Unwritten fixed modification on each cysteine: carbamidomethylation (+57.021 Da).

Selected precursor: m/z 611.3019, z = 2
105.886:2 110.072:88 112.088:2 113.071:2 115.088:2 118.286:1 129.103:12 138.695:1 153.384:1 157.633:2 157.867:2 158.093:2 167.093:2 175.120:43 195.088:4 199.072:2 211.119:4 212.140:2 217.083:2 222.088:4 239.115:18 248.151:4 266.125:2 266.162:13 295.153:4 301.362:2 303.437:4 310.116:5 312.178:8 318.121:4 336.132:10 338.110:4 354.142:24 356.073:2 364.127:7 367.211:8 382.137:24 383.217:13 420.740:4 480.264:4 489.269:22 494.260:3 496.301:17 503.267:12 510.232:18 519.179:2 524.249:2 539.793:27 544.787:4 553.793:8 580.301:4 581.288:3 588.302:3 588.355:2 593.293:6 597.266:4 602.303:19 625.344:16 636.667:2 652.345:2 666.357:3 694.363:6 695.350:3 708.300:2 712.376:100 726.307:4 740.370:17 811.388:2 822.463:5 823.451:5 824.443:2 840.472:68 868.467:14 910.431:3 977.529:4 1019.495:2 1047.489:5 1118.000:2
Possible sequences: {"(fo)-DTHKSEIAHR": 0.75, "DT(fo)HKSEIAHR": 0.05}
Peak labels (first sequence):
175.120  y1
312.178  y2
383.217  y3
496.301  y4
625.344  y5
712.376  y6
840.472  y7
420.740  y7++
977.529  y8
489.269  y8++
539.793  y9++
382.137  b3
510.232  b4
597.266  b5
726.307  b6
910.431  b8
1047.489  b9
524.249  b9++
158.093  y1-NH3
295.153  y2-NH3
694.363  y6-H2O
695.350  y6-NH3
822.463  y7-H2O
823.451  y7-NH3
480.264  y8-H2O++
364.127  b3-H2O
708.300  b6-H2O
217.083  a2
354.142  a3
1019.495  a9
602.303  parent-H2O++
211.119  int. TH-CO
239.115  int. TH
266.162  int. HK
367.211  int. THK
110.072  imm. H
112.088  imm. R-NH3

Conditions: The study covers Homo sapiens and Mycobacterium tuberculosis H37Rv. Experimental condition: material: exhaled breath condensate; extract: total protein, trypsin digest. The enzyme used for digestion was trypsin. The instrument in this experiment was Q Exactive HF-X.